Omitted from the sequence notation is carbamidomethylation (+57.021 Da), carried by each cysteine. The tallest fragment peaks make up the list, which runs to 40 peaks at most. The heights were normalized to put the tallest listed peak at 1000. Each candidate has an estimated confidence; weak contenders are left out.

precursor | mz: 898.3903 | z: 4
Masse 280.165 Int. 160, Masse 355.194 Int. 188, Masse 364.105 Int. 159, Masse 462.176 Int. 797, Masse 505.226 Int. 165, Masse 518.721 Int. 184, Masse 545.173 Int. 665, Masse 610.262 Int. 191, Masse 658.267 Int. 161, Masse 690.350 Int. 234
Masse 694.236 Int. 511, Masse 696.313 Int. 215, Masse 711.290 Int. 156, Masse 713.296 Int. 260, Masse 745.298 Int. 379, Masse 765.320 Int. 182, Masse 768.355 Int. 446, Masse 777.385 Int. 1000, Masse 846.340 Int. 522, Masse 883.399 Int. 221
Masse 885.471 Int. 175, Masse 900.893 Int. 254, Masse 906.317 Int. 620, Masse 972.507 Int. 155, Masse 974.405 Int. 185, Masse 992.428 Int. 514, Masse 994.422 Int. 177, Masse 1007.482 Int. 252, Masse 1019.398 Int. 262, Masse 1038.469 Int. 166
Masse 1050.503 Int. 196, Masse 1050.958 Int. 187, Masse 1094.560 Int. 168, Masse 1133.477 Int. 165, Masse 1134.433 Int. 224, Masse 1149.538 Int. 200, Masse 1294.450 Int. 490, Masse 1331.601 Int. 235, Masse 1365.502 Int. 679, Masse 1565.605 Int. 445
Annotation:
ion	m/z
y4	545.173
y5	658.267
y6	745.298
y7	846.340
y8	974.405
y9	1134.433
y10	1294.450
y11	1365.502
y13	1565.605
b12-H2O^2	711.290
Likeliest peptide: [+42.0106]-M[+15.9949]CHIGCPDIPSLGLGPYVSIACCQTSLCNHD
P(correct): 0.90
Alternative assignments: none found
Modifications: acetylation on the N-terminus and oxidation on M1; Molecular formula: C148H232N42O50S6; Mass error: +2.6 ppm; Share of listed intensity explained: 31%; Source protein: Secreted Ly-6/uPAR domain-containing protein 2 (SLURP2, P0DP57); Taxon: Homo sapiens; Residues the ladder does not order: M1-V18, S19-I20, C28-D31

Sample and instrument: Sample origin: Homo sapiens. Conditions of this sample: material: urine; method: MStern blot, Q Exactive, 75 min gradient, DDA. Fragmentation: HCD.